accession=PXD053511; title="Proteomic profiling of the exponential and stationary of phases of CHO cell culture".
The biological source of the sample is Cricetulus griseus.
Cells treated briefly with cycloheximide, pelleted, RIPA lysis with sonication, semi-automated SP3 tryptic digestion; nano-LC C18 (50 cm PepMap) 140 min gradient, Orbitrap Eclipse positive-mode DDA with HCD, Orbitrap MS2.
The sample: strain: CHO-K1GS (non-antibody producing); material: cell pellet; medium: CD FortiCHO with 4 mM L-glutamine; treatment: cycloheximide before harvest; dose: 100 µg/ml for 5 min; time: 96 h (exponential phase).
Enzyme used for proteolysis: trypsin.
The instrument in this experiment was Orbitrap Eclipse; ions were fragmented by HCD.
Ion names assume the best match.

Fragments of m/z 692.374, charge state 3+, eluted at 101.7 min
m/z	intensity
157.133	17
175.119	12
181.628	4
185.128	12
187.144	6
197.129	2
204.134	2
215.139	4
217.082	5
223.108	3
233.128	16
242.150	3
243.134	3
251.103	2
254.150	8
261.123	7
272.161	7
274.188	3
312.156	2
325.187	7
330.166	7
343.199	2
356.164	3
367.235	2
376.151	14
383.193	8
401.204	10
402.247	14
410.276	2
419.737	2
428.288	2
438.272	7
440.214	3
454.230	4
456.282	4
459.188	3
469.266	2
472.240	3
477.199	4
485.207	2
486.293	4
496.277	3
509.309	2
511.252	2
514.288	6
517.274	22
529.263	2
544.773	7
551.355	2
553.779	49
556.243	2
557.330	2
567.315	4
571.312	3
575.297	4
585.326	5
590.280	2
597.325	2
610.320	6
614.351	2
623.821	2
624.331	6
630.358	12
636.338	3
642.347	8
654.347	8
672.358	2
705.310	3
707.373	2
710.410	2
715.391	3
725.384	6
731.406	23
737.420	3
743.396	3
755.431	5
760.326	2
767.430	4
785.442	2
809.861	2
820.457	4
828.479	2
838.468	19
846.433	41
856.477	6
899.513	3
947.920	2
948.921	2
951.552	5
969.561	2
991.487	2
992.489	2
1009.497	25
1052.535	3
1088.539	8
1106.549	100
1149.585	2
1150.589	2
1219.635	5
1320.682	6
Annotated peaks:
m/z 175.119: y1
m/z 274.188: y2
m/z 402.247: y3
m/z 517.274: y4
m/z 630.358: y5
m/z 731.406: y6
m/z 846.433: y7
m/z 1009.497: y8
m/z 1106.549: y9
m/z 553.779: y9++
m/z 1219.635: y10
m/z 610.320: y10++
m/z 1320.682: y11
m/z 185.128: b2
m/z 272.161: b3
m/z 401.204: b4
m/z 514.288: b5
m/z 585.326: b6
m/z 642.347: b7
m/z 755.431: b8
m/z 856.477: b9
m/z 969.561: b10
m/z 991.487: y8-H2O
m/z 1088.539: y9-H2O
m/z 544.773: y9-H2O++
m/z 254.150: b3-H2O
m/z 383.193: b4-H2O
m/z 496.277: b5-H2O
m/z 567.315: b6-H2O
m/z 624.331: b7-H2O
m/z 737.420: b8-H2O
m/z 838.468: b9-H2O
m/z 951.552: b10-H2O
m/z 157.133: a2
m/z 486.293: a5
m/z 557.330: a6
m/z 614.351: a7
m/z 828.479: a9
m/z 187.144: internal LT-CO
m/z 197.129: internal LT-H2O
m/z 215.139: internal LT
m/z 217.082: internal SE
m/z 233.128: internal PY-CO
m/z 242.150: internal IAG
m/z 243.134: internal EI
m/z 261.123: internal PY
m/z 312.156: internal LSE-H2O
m/z 330.166: internal LSE
m/z 343.199: internal AGLT
m/z 376.151: internal PYD
m/z 477.199: internal PYDT
m/z 590.280: internal PYDTL
m/z 705.310: internal PYDTLD
m/z 992.489: y8-H2O isotope
Proposed sequence: ALSEIAGLTLPYDTLDQVR
Probability correct: 99%
Modified residues: none | Protein match: NADH-ubiquinone oxidoreductase 75 kDa subunit, mitochondrial (Ndufs1, G3HDL7) | Residues: 625-643 | Stretches of unproven order: A1-L2